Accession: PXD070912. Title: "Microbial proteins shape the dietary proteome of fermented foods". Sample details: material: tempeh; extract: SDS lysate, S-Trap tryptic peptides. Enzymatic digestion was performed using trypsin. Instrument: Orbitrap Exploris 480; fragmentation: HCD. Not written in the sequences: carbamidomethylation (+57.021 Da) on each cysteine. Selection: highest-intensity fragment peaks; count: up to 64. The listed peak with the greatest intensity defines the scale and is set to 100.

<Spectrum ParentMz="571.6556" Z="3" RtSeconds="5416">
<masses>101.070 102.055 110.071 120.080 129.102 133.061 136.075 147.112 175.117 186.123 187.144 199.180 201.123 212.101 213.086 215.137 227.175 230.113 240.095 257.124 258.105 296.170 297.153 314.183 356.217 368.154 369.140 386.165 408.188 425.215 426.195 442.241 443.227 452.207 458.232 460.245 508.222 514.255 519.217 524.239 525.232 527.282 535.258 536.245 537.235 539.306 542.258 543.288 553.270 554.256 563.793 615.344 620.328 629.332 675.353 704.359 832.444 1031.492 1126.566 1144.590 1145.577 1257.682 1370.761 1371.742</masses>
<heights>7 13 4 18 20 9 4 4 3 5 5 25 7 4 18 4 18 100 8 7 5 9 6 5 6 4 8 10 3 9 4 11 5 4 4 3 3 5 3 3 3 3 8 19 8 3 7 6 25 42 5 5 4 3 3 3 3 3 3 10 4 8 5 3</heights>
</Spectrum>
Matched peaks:
y1: 133.061
y2: 230.113
b2: 227.175
b3: 356.217
b6: 704.359
b7: 832.444
b10: 1144.590
b11: 1257.682
b12: 1370.761
y2-H2O: 212.101
y2-NH3: 213.086
b10-H2O^2: 563.793
a2: 199.180
immonium E: 102.055
immonium F: 120.080
Interpretation: ILEFNSKPNTLLLPN (near certain)
Termini: one end was not made by the enzyme